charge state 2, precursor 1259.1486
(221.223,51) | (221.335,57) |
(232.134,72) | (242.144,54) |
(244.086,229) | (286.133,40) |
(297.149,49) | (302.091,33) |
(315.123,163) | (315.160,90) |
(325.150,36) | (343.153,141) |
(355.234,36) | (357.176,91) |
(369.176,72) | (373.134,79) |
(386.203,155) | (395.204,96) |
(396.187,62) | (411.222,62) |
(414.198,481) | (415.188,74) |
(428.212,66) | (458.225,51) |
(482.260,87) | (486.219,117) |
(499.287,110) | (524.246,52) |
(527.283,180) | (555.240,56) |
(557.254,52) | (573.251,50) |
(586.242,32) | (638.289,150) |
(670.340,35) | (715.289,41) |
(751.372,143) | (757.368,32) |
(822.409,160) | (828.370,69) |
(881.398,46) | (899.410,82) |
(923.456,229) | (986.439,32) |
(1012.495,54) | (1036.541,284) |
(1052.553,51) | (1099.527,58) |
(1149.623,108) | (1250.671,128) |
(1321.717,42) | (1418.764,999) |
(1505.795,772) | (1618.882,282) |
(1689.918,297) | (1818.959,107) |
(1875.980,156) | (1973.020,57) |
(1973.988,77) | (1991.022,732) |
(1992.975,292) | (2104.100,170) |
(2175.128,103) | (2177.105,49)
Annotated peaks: {"y3 +YGR": 395.20, "y4 +E": 524.25, "y5 +N": 638.29, "y6 +L": 751.37, "y7 +A": 822.41, "y8 +T": 923.46, "y9 +L": 1036.54, "y10 +I": 1149.62, "y11 +T": 1250.67, "y12 +A": 1321.72, "y13 +P": 1418.76, "y14 +S": 1505.80, "y15 +L": 1618.88, "y16 +A": 1689.92, "y17 +E": 1818.96, "y18 +G": 1875.98, "y19 +N[Deamidated]": 1991.02, "y20 +I": 2104.10, "y20^2+": 1052.55, "y21 +A": 2175.13, "b5": 414.20, "b6 +I": 527.28, "b9 +N[Deamidated]GE": 828.37, "b10 +A": 899.41, "b11 +L": 1012.50, "b12 +S": 1099.53, "y19-17": 1973.99, "b4-18": 325.15, "b5-18": 396.19, "b10-18": 881.40, "a5": 386.20, "a6": 499.29, "int. AVAI": 355.23, "int. LNE": 357.18, "int. N[Deamidated]GEA": 373.13, "int. ALNE": 428.21}
ID: GDAVAIN[Deamidated]GEALSPATILTALNEYGR
Reliability: 0.99
Formula: C109H177N29O39; Theoretical neutral mass: 2516.2758 Da; Share of listed intensity explained: 76%; Bond coverage: 19 of 24; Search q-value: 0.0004; Protein match: Argininosuccinate synthase (argG, A1AZB7); Residues: 232-256; Neutral mass: 2516.283 Da; Order not shown by the fragments: G1-V4, Y23-R25

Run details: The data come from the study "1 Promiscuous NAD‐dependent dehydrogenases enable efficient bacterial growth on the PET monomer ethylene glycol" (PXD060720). The sample was taken from Paracoccus denitrificans SD1. Sample conditions: material: cells. Digestion of the proteins employed trypsin. Mass spectrometer: Orbitrap Exploris 480. Fragmentation method: HCD.